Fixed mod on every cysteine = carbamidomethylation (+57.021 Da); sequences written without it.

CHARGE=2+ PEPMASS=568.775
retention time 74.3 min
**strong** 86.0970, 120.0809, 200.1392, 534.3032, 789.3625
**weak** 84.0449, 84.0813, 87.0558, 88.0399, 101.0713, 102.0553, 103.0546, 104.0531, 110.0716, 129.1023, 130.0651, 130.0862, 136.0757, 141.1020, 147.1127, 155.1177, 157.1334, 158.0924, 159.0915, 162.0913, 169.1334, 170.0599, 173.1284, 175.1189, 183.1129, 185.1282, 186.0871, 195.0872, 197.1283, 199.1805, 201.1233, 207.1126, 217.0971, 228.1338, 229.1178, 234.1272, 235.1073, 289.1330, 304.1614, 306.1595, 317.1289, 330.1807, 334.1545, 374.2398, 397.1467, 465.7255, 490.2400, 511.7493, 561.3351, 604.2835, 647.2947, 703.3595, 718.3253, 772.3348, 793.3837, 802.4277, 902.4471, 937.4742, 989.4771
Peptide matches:
* FSLANNWER | 99%
PTMs: none; Chemical formula: C51H73N15O15; Calculated mass: 1135.5411 Da; Backbone bonds with an ion: 8 of 8; Precursor neutral mass: 1135.535 Da
Fragment annotation: 86.0970 is immonium L/I, 120.0809 is immonium F, 789.3625 is y6, 207.1126 is a2, 173.1284 is internal-SL-CO, 175.1189 is y1, 718.3253 is y5, 159.0915 is immonium W, 235.1073 is b2, 201.1233 is internal-SL, 902.4471 is y7, 330.1807 is b3-H2O, 183.1129 is internal-SL-H2O, 989.4771 is y8, 217.0971 is b2-H2O, 604.2835 is y4, 157.1334 is internal-LA-CO, 185.1282 is internal-LA, 84.0449 is immonium E-H2O, 102.0553 is immonium E, 87.0558 is immonium N, 304.1614 is y2, 490.2400 is y3, 158.0924 is y1-NH3, 772.3348 is y6-NH3, 186.0871 is internal-AN

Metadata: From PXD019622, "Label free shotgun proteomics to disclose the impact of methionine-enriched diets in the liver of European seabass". This sample is of Dicentrarchus labrax origin. The digest was prepared with trypsin. The instrument in this experiment was Q Exactive.